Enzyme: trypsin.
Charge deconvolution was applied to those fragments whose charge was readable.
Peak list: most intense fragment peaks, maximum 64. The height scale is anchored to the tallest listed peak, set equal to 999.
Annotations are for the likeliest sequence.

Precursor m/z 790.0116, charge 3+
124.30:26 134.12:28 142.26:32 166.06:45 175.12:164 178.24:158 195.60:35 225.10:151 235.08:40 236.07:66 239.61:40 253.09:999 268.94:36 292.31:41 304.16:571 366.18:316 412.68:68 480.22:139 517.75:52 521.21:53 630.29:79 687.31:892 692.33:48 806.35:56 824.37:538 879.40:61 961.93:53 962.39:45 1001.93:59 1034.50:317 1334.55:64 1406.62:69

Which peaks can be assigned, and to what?
y1 175.12
a2 225.10
b2-H2O 235.08
b2 253.09
y2 304.16
b3 366.18
y7 2+ 412.68
b4 480.22
y9 2+ 517.75
y5 630.29
y6 687.31
y7-H2O 806.35
y7 824.37
y16 2+ 879.40
b8 962.39
y18 2+ 1001.93
y9 1034.50
b12 1334.55

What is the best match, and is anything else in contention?
- DHINMM(ox)GFSGNNPLHGPNDER (85%)
- DHINM(ox)MGFSGNNPLHGPNDER (15%)
The doubt is over which residue is modified.